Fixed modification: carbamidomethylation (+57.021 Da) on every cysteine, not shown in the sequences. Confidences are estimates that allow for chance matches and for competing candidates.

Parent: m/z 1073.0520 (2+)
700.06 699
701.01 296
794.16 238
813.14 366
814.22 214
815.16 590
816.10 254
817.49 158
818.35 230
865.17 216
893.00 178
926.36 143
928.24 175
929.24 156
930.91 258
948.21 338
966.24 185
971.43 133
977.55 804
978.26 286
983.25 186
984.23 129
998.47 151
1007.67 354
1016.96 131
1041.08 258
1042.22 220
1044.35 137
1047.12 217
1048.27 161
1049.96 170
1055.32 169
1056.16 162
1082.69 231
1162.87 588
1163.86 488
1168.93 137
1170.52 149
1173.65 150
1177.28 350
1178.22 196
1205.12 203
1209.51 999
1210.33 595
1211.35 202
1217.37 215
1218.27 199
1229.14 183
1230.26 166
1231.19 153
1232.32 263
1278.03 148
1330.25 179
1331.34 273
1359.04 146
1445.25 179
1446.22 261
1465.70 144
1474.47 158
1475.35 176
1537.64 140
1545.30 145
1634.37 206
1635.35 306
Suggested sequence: GM[Oxidation]IGLLWETSLLDPEEGIR (prob. 0.85)
Error: +3.3 ppm
Matched intensity: 16%
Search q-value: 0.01
Neutral mass: 2144.089 Da
Explained peaks:
y6	700.06
y6 isotope	701.01
y7	815.16
y7 isotope	816.10
y8	928.24
y18²⁺	1044.35
b11	1217.37
b11 isotope	1218.27

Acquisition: Digestion: trypsin. Fragmented using CID. Low-resolution MS/MS; allow 0.5 m/z on fragment masses.